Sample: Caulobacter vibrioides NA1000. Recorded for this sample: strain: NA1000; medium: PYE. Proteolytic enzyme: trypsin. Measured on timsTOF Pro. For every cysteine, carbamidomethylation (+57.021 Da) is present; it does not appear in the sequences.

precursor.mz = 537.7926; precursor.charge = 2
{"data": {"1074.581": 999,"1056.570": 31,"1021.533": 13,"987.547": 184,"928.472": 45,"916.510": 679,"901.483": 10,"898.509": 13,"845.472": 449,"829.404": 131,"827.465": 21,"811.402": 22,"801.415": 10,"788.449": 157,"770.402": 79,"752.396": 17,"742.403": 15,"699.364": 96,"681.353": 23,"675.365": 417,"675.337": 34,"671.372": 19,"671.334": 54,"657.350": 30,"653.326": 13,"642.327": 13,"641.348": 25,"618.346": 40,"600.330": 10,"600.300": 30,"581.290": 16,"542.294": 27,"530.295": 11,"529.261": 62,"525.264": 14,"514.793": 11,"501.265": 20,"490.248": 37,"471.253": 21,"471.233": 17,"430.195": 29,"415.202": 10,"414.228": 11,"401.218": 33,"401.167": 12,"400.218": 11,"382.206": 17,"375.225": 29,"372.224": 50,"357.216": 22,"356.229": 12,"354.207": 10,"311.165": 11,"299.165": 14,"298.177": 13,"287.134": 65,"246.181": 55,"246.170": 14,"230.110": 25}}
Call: SAAGLGKDEVK (confidence 99%)
Share of listed intensity explained: 82%; Measured neutral mass: 1073.571 Da
Ions assigned: precursor 1074.581 | y9 916.510 | y8 845.472 | y6 675.365 | y10 987.547 | y7 788.449 | b9 829.404 | b4 287.134 | y2 246.181 | a5 372.224 | b10 928.472 | y5 618.346 | y4 490.248 | y6-H2O 657.350 | y3 375.225 | int GKDE 430.195 | b3 230.110 | y3-H2O 357.216 | b9-H2O 811.402 | y8-H2O 827.465 | b5-H2O 382.206 | int GLGK 356.229 | y8-H2O^2 414.228 | b5 400.218 | b9^2 415.202 | y5-H2O 600.330